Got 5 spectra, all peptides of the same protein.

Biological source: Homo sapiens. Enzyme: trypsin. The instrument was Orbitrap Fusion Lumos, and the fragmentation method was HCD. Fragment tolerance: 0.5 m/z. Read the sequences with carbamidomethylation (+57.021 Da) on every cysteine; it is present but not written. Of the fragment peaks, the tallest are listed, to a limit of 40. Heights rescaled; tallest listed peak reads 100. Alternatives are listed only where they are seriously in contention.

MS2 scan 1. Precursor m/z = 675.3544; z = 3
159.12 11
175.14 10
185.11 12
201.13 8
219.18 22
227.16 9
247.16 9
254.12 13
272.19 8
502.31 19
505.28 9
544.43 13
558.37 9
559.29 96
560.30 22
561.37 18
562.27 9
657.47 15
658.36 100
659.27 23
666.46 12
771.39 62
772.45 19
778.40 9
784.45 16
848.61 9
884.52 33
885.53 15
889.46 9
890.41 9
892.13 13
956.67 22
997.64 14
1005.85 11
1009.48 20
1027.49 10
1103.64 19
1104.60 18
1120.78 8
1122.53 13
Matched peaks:
175.14: y1 +R
502.31: y4 +NVN
559.29: y5 +G
658.36: y6 +V
771.39: y7 +I
884.52: y8 +L
997.64: y9 +L
159.12: b2 +AS
272.19: b3 +I
201.13: b4++ +E
1027.49: b10
254.12: b3-H2O
1009.48: b10-H2O
505.28: b10-H2O++
1122.53: b11-H2O
560.30: y5 iso1
659.27: y6 iso1
772.45: y7 iso1
885.53: y8 iso1
Proposed peptide: ASIESTSSYTLLIVGNVNR, probability 90%

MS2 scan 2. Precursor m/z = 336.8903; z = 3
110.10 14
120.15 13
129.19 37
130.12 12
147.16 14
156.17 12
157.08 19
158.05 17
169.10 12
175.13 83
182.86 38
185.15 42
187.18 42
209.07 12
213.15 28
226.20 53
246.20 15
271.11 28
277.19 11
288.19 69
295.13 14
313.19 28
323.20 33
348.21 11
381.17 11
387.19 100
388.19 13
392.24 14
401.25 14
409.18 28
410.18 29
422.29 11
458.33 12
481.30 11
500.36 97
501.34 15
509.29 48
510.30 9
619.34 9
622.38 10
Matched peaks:
175.13: y1 +R
288.19: y2 +L
387.19: y3 +V
500.36: y4 +L
226.20: b2 +KP
313.19: b3 +S
410.18: b4 +P
509.29: b5 +V
622.38: b6 +L
295.13: b3-H2O
246.20: b5-H2O++
157.08: y1-H2O or b3++
392.24: y7++ or b4-H2O
388.19: y3 iso1
501.34: y4 iso1
510.30: b5 iso1
Proposed peptide: KPSPVLVLR, probability 99%

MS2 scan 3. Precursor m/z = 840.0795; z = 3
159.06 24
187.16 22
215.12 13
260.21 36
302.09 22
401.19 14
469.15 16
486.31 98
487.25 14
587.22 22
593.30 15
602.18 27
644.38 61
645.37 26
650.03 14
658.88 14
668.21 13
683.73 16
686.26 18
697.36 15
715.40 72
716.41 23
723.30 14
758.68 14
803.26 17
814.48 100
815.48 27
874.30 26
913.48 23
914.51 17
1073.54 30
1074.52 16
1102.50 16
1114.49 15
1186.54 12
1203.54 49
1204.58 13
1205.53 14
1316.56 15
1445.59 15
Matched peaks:
260.21: y2 +LK
486.31: y4 +PE
587.22: y5 +T
644.38: y6 +G
715.40: y7 +A
814.48: y8 +V
913.48: y9 +V
1073.54: y10 +C
187.16: b2 +SV
302.09: b3 +D
401.19: b4 +V
874.30: b8
1102.50: b10 +PM
1203.54: b11 +T
1316.56: b12 +L
1445.59: b13 +E
723.30: b13++
803.26: b14++ +C
697.36: y7-H2O
159.06: a2
602.18: b11++ or y11++
650.03: b12-H2O++ or y12-NH3++
1186.54: b22++ or b11-NH3
487.25: y4 iso1
645.37: y6 iso1
716.41: y7 iso1
815.48: y8 iso1
914.51: y9 iso1
1204.58: b11 iso1
Proposed peptide: SVDVTEKDPMTLECVVAGTPELK, probability 90%

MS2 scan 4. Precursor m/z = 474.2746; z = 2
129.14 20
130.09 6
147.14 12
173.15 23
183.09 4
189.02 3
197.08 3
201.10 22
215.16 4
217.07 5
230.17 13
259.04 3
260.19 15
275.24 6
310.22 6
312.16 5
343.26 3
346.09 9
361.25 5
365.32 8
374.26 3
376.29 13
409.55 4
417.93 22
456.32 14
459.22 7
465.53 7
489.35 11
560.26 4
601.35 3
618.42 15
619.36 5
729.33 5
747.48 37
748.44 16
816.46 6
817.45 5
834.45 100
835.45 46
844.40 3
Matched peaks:
147.14: y1 +K
275.24: y2 +K
376.29: y3 +T
489.35: y4 +I
618.42: y5 +E
747.48: y6 +E
374.26: y6++
834.45: y7 +S
417.93: y7++
201.10: b2 +IS
459.22: b4 +EE
129.14: y1-H2O
601.35: y5-NH3
365.32: y6-H2O++
816.46: y7-H2O
183.09: b2-H2O
312.16: b3-H2O
173.15: a2
619.36: y5 iso1
748.44: y6 iso1
835.45: y7 iso1
Proposed peptide: ISEEITKK, probability 99%

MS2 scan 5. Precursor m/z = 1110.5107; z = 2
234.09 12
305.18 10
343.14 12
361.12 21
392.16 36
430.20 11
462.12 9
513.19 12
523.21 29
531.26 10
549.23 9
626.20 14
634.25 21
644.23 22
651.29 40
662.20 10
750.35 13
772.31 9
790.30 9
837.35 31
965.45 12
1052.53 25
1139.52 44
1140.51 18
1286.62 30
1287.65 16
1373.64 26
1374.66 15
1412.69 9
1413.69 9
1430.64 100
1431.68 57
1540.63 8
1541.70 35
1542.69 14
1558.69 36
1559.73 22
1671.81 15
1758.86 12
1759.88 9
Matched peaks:
234.09: y2 +SK
305.18: y3 +A
392.16: y4 +S
523.21: y5 +M
651.29: y6 +Q
750.35: y7 +V
837.35: y8 +S
965.45: y9 +Q
1052.53: y10 +S
1139.52: y11 +S
1286.62: y12 +F
1373.64: y13 +S
1430.64: y14 +G
1558.69: y15 +Q
1671.81: y16 +L
1758.86: y17 +S
361.12: b4
462.12: b5 +T
549.23: b6 +S
662.20: b7 +L
790.30: b8 +Q
1412.69: y14-H2O
1540.63: y15-H2O
343.14: b4-H2O
531.26: b6-H2O
644.23: b7-H2O
772.31: b8-H2O
634.25: a7 or y6-NH3
1541.70: y15-NH3 or a16
1140.51: y11 iso1
1287.65: y12 iso1
1374.66: y13 iso1
1413.69: y14-H2O iso1
1431.68: y14 iso1
1559.73: y15 iso1
1759.88: y17 iso1
Proposed peptide: TSGDTSLQGSFSSQSVQMSASK, probability 99%

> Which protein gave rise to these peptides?
Titin (TTN, Q8WZ42).